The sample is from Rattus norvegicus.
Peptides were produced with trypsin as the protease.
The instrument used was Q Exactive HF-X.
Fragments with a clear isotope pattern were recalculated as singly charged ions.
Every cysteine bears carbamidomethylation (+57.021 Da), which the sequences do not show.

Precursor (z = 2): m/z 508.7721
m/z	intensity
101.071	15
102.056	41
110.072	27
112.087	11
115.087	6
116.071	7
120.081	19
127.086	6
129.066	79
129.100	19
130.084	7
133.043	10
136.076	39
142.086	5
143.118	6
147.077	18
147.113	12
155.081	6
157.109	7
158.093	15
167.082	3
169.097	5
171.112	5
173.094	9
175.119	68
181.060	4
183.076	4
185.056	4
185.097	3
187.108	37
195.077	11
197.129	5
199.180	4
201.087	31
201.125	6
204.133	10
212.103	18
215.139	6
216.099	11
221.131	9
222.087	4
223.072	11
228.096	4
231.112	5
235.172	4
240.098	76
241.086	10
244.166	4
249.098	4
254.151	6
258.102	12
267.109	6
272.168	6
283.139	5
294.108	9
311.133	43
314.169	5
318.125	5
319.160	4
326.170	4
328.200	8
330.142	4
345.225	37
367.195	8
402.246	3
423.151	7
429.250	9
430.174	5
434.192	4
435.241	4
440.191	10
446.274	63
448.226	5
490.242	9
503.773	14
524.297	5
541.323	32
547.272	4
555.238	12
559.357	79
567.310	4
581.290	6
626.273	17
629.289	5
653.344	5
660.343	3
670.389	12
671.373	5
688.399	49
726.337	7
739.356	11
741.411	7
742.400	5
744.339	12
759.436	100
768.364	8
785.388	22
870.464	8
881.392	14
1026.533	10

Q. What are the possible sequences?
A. EQAELTGIR
P(correct): 99%

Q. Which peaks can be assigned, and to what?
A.
- y7, 759.436
- y5, 559.357
- b2-H2O, 240.098
- y1, 175.119
- y4, 446.274
- y6, 688.399
- b3-H2O, 311.133
- a1, 102.056
- y3, 345.225
- internal AE, 201.087
- y1-NH3, 158.093
- immonium Q, 101.071
- y6-H2O, 670.389
- immonium R-NH3, 112.087
- internal AE-CO, 173.094
- y4-NH3, 429.250
- y8-NH3, 870.464
- y3-NH3, 328.200
- y1-H2O, 157.109
- internal GI-CO, 143.118
- internal LT, 215.139
- internal LT-H2O, 197.129
- internal GI, 171.112
- internal AEL, 314.169
- y6-NH3, 671.373
- internal AE-H2O, 183.076

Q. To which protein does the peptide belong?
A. Serine/threonine-protein phosphatase PGAM5, mitochondrial (Pgam5, Q562B5), residues 125 to 133.

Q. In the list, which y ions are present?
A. y1, y3, y4, y5, y6 and y7.